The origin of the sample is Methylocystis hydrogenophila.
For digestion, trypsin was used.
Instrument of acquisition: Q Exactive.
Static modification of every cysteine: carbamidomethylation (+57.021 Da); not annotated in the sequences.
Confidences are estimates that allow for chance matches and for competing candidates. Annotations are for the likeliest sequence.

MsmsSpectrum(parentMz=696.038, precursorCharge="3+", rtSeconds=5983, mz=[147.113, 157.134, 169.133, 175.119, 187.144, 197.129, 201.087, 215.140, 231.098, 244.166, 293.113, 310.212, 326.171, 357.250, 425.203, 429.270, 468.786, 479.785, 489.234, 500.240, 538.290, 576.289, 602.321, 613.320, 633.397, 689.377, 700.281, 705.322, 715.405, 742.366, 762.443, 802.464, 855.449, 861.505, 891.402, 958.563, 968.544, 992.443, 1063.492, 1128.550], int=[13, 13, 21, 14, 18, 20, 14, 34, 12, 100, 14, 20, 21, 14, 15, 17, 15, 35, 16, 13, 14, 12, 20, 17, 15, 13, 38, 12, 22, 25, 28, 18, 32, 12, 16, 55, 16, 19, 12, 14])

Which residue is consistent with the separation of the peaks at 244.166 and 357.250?
The distance between the peaks is 113.084, which fits the residue mass of leucine or isoleucine (L/I), 113.084.

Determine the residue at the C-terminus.
Lysine, symbol K.

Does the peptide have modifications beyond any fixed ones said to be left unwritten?
Negative.

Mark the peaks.
y1: 147.113
y2: 244.166
y3: 357.250
y5: 633.397
y6: 762.443
y7: 861.505
y8: 958.563
y8²⁺: 479.785
b2: 215.140
b4: 429.270
b11: 1128.550
b2-H2O: 197.129
b3-H2O: 310.212
a2: 187.144
internal TE: 231.098
internal EY: 293.113
internal PVE: 326.171
internal PVEY: 489.234
internal PVEYL: 602.321
internal PVEYLI: 715.405

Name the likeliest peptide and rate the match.
ITITPTEEGADPVEYLIPK
Confidence in the match: 99%